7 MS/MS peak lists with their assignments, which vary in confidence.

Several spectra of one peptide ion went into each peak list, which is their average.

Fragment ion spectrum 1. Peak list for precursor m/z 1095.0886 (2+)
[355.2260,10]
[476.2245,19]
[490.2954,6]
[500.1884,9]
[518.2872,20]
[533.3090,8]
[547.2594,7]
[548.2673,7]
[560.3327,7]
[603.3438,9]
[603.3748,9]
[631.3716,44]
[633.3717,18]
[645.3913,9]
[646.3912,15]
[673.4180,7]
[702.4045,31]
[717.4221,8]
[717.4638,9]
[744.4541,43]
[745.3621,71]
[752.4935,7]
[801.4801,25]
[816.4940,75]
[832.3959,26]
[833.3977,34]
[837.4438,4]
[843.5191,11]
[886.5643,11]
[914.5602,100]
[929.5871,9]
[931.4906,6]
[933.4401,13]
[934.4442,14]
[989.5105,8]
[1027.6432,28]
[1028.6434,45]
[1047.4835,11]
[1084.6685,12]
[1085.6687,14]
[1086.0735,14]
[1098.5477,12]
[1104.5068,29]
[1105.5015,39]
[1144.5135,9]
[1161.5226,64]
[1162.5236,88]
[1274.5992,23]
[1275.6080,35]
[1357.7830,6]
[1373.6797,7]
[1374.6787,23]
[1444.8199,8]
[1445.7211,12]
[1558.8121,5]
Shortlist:
* VIAAYLLAVLGGN[Deamidated]TSPTADDVK 99%
Intensity explained: 58%
Peak identities:
m/z 355.2260: b4
m/z 476.2245: y4
m/z 490.2954: a5
m/z 500.1884: int(PTADD)
m/z 518.2872: b5
m/z 547.2594: y5
m/z 603.3748: a6
m/z 631.3716: b6
m/z 744.4541: b7
m/z 745.3621: y7
m/z 832.3959: y8
m/z 886.5643: a9
m/z 914.5602: b9
m/z 933.4401: y9
m/z 934.4442: y9 isotope
m/z 1027.6432: b10
m/z 1084.6685: b11
m/z 1085.6687: b11 isotope
m/z 1086.0735: precursor-H2O^2+
m/z 1105.5015: y11
m/z 1144.5135: y12-H2O
m/z 1162.5236: y12
m/z 1275.6080: y13
m/z 1357.7830: b14
m/z 1374.6787: y14
m/z 1444.8199: b15
m/z 1445.7211: y15
m/z 1558.8121: y16

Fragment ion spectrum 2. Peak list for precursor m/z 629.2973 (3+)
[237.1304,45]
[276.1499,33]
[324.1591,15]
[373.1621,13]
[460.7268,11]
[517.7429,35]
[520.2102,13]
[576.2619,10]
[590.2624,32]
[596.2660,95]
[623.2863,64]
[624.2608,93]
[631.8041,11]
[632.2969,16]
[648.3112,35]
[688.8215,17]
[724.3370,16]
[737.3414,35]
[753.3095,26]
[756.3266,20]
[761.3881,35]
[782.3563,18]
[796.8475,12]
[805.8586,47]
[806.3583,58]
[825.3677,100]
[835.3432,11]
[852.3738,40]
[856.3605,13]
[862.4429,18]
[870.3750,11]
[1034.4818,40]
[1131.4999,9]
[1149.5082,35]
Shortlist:
* VHSDANLDN[Deamidated]GTIKEDEK 99%
Intensity explained: 88%
Peak identities:
m/z 237.1304: b2
m/z 276.1499: y2
m/z 324.1591: b3
m/z 373.1621: y3-H2O
m/z 517.7429: y9^2+
m/z 520.2102: y4
m/z 596.2660: a6
m/z 623.2863: precursor-H2O^3+
m/z 624.2608: b6
m/z 631.8041: y11^2+
m/z 632.2969: y11^2+ isotope
m/z 648.3112: y5
m/z 688.8215: y12^2+
m/z 724.3370: y13^2+
m/z 737.3414: b7
m/z 761.3881: y6
m/z 796.8475: b15-H2O^2+
m/z 805.8586: b15^2+
m/z 806.3583: b15^2+ isotope
m/z 825.3677: y15^2+
m/z 835.3432: b8-NH3
m/z 852.3738: b8
m/z 862.4429: y7
m/z 870.3750: b16^2+
m/z 1034.4818: y9
m/z 1131.4999: y10-H2O
m/z 1149.5082: y10

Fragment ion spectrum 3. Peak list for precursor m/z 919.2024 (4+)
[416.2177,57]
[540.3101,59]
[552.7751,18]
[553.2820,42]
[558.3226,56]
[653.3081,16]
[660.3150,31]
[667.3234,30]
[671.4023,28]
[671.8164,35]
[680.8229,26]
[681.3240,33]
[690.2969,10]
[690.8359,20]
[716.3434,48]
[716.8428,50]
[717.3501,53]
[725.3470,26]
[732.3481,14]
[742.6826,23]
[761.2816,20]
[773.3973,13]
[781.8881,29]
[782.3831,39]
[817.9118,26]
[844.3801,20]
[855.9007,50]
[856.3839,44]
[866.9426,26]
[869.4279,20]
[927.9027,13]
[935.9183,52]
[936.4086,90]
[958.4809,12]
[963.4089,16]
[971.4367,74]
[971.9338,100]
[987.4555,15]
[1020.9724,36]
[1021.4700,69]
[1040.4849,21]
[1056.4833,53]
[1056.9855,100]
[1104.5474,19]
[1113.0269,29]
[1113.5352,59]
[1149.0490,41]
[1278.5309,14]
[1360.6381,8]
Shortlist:
* VLMTIIDTSSDTTALAVAC[Carbamidomethyl]YDLSQFLQYHPSGR 90%
Intensity explained: 67%
Peak identities:
m/z 416.2177: y4
m/z 540.3101: b5-H2O
m/z 552.7751: y9^2+
m/z 553.2820: y5
m/z 558.3226: b5
m/z 660.3150: y11^2+
m/z 671.4023: b6
m/z 716.3434: y6
m/z 716.8428: y12^2+
m/z 717.3501: y12^2+ isotope
m/z 844.3801: y7
m/z 855.9007: y14^2+
m/z 935.9183: y15^2+
m/z 936.4086: y15^2+ isotope
m/z 971.4367: y16^2+
m/z 971.9338: y16^2+ isotope
m/z 1020.9724: y17^2+
m/z 1021.4700: y17^2+ isotope
m/z 1056.4833: y18^2+
m/z 1056.9855: y18^2+ isotope
m/z 1104.5474: y9
m/z 1113.0269: y19^2+
m/z 1113.5352: y19^2+ isotope
m/z 1360.6381: b13-H2O

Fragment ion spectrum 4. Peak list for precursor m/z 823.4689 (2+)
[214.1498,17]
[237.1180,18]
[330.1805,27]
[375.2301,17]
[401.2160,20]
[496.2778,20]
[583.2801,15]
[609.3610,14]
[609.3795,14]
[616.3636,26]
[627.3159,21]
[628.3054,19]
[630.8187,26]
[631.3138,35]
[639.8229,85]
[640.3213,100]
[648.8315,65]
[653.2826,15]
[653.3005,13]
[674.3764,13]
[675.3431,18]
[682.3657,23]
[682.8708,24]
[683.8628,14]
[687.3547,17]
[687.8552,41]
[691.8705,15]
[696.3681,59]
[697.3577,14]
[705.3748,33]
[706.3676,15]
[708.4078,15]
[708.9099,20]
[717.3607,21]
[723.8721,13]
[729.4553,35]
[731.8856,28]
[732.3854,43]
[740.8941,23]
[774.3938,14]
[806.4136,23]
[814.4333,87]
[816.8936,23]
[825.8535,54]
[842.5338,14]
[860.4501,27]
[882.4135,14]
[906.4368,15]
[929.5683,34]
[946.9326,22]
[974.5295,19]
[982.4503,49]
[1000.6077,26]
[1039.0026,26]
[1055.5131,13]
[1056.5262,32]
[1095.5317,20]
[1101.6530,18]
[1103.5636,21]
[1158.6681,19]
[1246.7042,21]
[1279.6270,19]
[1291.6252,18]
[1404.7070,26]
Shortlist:
* VMVASGTASLLQIVTR 99%
Intensity explained: 18%
Peak identities:
m/z 330.1805: b3
m/z 375.2301: y3
m/z 401.2160: b4
m/z 616.3636: y5
m/z 628.3054: b7-H2O
m/z 708.4078: y14^2+
m/z 708.9099: y14^2+ isotope
m/z 717.3607: b8
m/z 729.4553: y6
m/z 842.5338: y7
m/z 929.5683: y8
m/z 1000.6077: y9
m/z 1101.6530: y10
m/z 1158.6681: y11

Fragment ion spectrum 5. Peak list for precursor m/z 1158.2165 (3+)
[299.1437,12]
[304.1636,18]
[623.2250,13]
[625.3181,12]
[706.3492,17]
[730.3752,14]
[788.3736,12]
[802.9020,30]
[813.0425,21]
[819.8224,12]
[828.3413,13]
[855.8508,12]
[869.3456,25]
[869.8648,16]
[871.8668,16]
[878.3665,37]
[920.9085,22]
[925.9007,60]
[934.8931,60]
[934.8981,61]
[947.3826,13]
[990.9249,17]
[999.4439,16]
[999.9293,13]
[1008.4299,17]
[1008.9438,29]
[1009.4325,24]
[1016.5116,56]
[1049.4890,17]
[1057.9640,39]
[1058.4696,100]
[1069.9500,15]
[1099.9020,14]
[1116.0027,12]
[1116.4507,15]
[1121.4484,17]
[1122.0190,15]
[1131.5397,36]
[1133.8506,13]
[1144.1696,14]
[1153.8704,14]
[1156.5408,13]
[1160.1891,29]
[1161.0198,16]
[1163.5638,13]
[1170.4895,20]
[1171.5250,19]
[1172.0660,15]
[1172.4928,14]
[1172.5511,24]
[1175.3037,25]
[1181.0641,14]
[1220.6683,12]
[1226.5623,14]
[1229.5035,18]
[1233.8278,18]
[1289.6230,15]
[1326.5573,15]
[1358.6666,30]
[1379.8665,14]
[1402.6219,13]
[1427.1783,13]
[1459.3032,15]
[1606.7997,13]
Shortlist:
* VPNSQGAQSENDPNN[Deamidated]TTIFVGGLDPNVTEDTLK 15%
* VPNSQGAQSENDPN[Deamidated]NTTIFVGGLDPNVTEDTLK 15%
* VPN[Deamidated]SQGAQSENDPNNTTIFVGGLDPNVTEDTLK 10%
* VPNSQGAQSEN[Deamidated]DPNNTTIFVGGLDPNVTEDTLK 10%
* other 50%
Same sequence; the site is what is uncertain.
Peak identities, taking the likeliest candidate:
m/z 706.3492: y6
m/z 802.9020: y15^2+
m/z 1016.5116: y9
m/z 1131.5397: y10
m/z 1172.0660: y22-H2O^2+
m/z 1172.5511: y22-NH3^2+
m/z 1181.0641: y22^2+
m/z 1358.6666: y13

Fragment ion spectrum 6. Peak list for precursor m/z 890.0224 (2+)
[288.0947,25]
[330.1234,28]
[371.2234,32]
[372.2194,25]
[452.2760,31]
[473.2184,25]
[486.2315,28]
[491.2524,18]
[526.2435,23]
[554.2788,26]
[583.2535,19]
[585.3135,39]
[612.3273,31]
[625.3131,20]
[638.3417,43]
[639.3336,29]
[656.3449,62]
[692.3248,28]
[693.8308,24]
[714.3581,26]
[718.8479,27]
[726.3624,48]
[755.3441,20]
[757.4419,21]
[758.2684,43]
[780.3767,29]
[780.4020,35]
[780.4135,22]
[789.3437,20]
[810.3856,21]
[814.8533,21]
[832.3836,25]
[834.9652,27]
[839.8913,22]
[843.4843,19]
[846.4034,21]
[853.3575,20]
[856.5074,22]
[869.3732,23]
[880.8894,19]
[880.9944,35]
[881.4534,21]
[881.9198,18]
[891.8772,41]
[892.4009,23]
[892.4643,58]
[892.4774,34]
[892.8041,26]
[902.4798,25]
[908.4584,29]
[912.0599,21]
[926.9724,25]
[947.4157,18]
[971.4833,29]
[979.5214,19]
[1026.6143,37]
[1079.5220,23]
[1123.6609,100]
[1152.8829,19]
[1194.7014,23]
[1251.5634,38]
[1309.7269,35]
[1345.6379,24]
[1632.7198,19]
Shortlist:
* VAVTVDAPAVVELIVQR 90%
Intensity explained: 26%
Peak identities:
m/z 371.2234: b4
m/z 452.2760: b5-H2O
m/z 585.3135: b6
m/z 638.3417: b7-H2O
m/z 656.3449: b7
m/z 757.4419: y6
m/z 856.5074: y7
m/z 880.9944: precursor-H2O^2+
m/z 1026.6143: y9
m/z 1123.6609: y10
m/z 1194.7014: y11
m/z 1309.7269: y12

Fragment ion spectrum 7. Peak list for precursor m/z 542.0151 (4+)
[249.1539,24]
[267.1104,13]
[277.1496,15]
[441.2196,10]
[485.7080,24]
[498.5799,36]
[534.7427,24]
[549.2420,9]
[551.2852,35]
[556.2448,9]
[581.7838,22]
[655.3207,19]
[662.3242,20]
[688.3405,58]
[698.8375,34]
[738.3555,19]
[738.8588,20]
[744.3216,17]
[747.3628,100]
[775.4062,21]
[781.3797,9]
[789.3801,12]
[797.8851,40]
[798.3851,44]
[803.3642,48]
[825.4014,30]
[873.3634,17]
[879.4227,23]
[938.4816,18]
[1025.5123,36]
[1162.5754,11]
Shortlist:
* YLMYTPSFHSLHHTQFR 99%
Intensity explained: 74%
Peak identities:
m/z 249.1539: a2
m/z 277.1496: b2
m/z 498.5799: y12^3+
m/z 551.2852: y4
m/z 556.2448: int(PSFHS)
m/z 581.7838: y9^2+
m/z 655.3207: y10^2+
m/z 688.3405: y5
m/z 698.8375: y11^2+
m/z 738.3555: y12-H2O^2+
m/z 738.8588: y12-NH3^2+
m/z 747.3628: y12^2+
m/z 789.3801: y13-NH3^2+
m/z 797.8851: y13^2+
m/z 798.3851: y13^2+ isotope
m/z 825.4014: y6
m/z 879.4227: y14^2+
m/z 938.4816: y7
m/z 1025.5123: y8
m/z 1162.5754: y9

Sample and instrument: The biological source of the sample is Zea mays. The method of fragmentation was CID.